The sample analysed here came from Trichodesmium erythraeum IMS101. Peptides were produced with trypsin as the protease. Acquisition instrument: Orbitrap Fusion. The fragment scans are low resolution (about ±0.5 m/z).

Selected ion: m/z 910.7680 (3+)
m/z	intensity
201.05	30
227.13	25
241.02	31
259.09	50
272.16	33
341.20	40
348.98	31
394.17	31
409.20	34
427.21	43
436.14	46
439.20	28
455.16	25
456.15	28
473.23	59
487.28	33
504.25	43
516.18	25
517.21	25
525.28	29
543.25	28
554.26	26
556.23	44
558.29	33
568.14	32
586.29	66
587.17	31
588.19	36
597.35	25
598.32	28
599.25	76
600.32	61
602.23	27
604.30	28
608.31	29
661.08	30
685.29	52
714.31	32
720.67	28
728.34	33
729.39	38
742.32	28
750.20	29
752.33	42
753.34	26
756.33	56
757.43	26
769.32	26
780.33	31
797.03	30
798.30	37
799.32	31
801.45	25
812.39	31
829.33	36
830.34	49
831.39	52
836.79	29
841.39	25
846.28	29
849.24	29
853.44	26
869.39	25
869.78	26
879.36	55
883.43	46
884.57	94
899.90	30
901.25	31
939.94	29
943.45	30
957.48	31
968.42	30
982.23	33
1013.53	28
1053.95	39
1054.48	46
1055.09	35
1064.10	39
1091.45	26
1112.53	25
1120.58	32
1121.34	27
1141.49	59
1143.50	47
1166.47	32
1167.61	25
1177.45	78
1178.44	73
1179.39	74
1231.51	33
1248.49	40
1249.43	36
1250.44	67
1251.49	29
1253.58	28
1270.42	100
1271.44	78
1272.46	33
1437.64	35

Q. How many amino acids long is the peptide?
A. It contains 24 residues.

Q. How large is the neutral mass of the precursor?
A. 2729.282 Da, i.e. (m/z − 1.00728) × 3.

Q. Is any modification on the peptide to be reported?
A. No, none.

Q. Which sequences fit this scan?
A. LPFDLPEAEEELVAGYQTEYTGMK
Assignment confidence: secure
Next best: none

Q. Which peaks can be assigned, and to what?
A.
436.14: y4
599.25: y5
728.34: y6
829.33: y7
957.48: y8
1120.58: y9
1177.45: y10
1248.49: y11
473.23: b4
586.29: b5
812.39: b7
883.43: b8
1141.49: b10
742.32: b13^2
455.16: b4-H2O
587.17: b5 M+1
1249.43: y11 M+1

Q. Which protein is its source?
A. NAD(P)H-quinone oxidoreductase subunit 1 (ndhA, Q115G5), residues 230 to 253.

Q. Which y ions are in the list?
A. y4, y5, y6, y7, y8, y9, y10 and y11.

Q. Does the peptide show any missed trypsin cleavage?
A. None present.

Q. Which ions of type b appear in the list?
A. b4, b5, b7, b8, b10 and b13.